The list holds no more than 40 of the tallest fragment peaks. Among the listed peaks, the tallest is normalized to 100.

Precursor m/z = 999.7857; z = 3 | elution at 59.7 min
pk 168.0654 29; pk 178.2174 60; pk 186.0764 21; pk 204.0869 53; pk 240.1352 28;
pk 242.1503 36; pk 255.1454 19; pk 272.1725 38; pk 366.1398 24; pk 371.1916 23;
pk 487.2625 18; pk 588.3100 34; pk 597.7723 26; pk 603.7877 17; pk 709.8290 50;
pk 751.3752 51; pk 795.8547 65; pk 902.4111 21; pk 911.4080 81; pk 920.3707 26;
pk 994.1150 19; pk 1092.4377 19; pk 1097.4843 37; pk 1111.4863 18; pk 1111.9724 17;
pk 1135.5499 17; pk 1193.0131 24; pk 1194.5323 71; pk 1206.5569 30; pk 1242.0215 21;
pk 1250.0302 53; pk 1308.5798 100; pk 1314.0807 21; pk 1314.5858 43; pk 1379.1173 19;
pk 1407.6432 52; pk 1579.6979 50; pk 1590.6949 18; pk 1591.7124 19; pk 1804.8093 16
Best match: AGLEKNYC[+57.0215]RNPDGDVGGPWC[+57.0215]YTTNPR, 99%
Precursor error: +2.0 ppm
Share of listed intensity explained: 71%
Backbone bonds with an ion: 16 of 25
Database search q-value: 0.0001
Protein match: Plasminogen (PLG, P12545)
Location: 524-549
Protein's organism: Macaca mulatta
Observed mass: 2996.335 Da
Annotated peaks: y11 = 1308.5798 | y7 = 911.4080 | y9 = 1194.5323 | b14++ = 795.8547 | y21++ = 1250.0302 | y12 = 1407.6432 | y6 = 751.3752 | y14 = 1579.6979 | b12++ = 709.8290 | y22++ isotope = 1314.5858 | y2 = 272.1725 | y8 = 1097.4843 | b3 = 242.1503 | y5 = 588.3100 | y9++ = 597.7723 | y20++ = 1193.0131 | b4 = 371.1916 | y22++ = 1314.0807 | b17++ = 902.4111 | y2-NH3 = 255.1454 | precursor-NH3+++ = 994.1150 | b14 = 1590.6949 | y4 = 487.2625 | y19++ = 1111.4863 | b10++ = 603.7877

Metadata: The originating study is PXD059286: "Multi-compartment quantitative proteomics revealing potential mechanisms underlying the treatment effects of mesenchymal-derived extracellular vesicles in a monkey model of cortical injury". This one is from Macaca mulatta. Recorded for this sample: material: depleted plasma; health: cortical injury of primary motor cortex; time: 14 days after injury (before second infusion). The protein sample was treated with trypsin for digestion. Data were collected with HCD fragmentation on Orbitrap Fusion Lumos.